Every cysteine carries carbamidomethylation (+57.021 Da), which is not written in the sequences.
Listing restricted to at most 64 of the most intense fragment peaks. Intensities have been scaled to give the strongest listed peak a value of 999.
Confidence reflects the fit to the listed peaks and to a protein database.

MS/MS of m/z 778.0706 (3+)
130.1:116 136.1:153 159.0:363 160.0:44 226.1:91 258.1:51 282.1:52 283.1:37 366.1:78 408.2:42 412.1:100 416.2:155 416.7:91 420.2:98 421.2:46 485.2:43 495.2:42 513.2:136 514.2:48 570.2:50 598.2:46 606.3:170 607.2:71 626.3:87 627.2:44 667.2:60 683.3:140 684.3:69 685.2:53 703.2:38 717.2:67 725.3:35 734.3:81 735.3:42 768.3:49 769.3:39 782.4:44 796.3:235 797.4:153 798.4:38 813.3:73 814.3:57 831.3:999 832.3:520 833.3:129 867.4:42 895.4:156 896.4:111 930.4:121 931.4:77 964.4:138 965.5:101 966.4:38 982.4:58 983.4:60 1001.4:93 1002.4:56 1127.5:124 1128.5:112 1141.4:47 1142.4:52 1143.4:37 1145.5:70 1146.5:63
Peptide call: IDHFLGLVSYWAVPQGETTAK
Confidence in the match: very high
Other contenders: none
Mods: none
Precursor mass error: +0.0 ppm
Backbone bonds with an ion: 14 of 20
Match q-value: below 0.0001
Protein: 4-alpha-glucanotransferase (Tery_1296, Q116E8)
Protein positions: 297-317
Observed mass: 2331.190 Da
Order not shown by the fragments: I1-H3, G16-E17, T18-K21
Peak identities: 831.3 y8, 832.3 y8 isotope, 159.0 immonium W, 796.3 b7, 606.3 y6, 895.4 b8, 416.2 y8++, 797.4 b7 isotope, 136.1 immonium Y, 683.3 b6, 964.4 b9-H2O, 513.2 b4, 1127.5 b10-H2O, 930.4 y9, 1128.5 b10-H2O isotope, 896.4 b8 isotope, 965.5 b9-H2O isotope, 420.2 y4, 1001.4 y10, 626.3 b5, 734.3 y7, 366.1 b3, 931.4 y9 isotope, 813.3 y8-H2O, 607.2 y6 isotope, 1145.5 b10, 684.3 b6 isotope, 717.2 y7-NH3, 1146.5 b10 isotope, 982.4 b9, 1002.4 y10 isotope, 514.2 b4 isotope, 598.2 a5, 627.2 b5 isotope, 485.2 a4, 735.3 y7 isotope, 495.2 b4-H2O, 867.4 a8

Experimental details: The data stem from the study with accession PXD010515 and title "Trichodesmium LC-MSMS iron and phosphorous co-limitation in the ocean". Origin (species): Trichodesmium erythraeum IMS101. Proteins were digested with trypsin. Mass spectrometer used: Orbitrap Fusion. Expect fragment mass errors of up to 0.5 m/z.